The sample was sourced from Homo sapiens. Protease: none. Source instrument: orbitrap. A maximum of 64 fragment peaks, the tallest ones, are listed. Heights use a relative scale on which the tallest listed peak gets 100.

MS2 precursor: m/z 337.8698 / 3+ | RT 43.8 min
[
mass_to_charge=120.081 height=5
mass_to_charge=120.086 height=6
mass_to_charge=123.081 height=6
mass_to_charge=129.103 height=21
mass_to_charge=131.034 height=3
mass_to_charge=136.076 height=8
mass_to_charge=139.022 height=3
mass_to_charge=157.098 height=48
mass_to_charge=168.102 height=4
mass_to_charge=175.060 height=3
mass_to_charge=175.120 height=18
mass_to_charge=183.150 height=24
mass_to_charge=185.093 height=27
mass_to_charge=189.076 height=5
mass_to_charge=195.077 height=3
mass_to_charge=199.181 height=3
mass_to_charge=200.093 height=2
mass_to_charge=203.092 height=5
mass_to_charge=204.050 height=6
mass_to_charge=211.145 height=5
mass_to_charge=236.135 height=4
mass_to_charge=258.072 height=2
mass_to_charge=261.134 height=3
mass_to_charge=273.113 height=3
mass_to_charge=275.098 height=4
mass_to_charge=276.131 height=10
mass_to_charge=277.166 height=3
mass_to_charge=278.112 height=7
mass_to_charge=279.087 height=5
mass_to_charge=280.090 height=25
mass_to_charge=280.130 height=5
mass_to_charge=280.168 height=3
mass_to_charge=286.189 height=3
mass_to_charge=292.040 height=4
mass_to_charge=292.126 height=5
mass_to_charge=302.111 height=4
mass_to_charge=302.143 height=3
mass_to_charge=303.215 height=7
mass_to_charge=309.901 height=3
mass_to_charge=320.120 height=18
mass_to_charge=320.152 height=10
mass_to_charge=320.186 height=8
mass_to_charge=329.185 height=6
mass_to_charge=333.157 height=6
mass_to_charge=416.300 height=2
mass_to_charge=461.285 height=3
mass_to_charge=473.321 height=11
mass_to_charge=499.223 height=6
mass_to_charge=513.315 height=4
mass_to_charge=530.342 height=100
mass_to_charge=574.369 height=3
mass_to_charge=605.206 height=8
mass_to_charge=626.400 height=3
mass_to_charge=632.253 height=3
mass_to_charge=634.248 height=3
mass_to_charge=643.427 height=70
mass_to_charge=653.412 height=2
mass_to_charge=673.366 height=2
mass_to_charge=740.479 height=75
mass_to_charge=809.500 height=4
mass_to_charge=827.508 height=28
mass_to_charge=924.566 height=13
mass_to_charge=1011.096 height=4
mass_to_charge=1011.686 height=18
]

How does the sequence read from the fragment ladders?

The precursor is at m/z 337.8698, its charge is 3+, and its neutral mass is 1010.588 Da.

y ions, from the C-terminus, starting at water plus a proton (19.018):
y1 175.120: +156.102 = R
y2 303.215: +128.095 = K
y3 416.300: +113.085 = L/I
y4 473.321: +57.021 = G
y5 530.342: +57.021 = G
y6 643.427: +113.085 = L/I
y7 740.479: +97.052 = P
y8 827.508: +87.029 = S
y9 924.566: +97.058 = P
From the last y ion to the whole peptide (MH+): 87.03 = S

Spectrum assigned to SPSPLGGIKR (calc. 1010.587 Da). The ladders do not distinguish L from I.

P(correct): 99%
Assignments:
157.098: a2
175.120: y1
183.150: int PL-CO
185.093: b2
211.145: int PL
286.189: y2-NH3
303.215: y2
416.300: y3
473.321: y4
513.315: y5-NH3
530.342: y5
626.400: y6-NH3
643.427: y6
740.479: y7
809.500: y8-H2O
827.508: y8
924.566: y9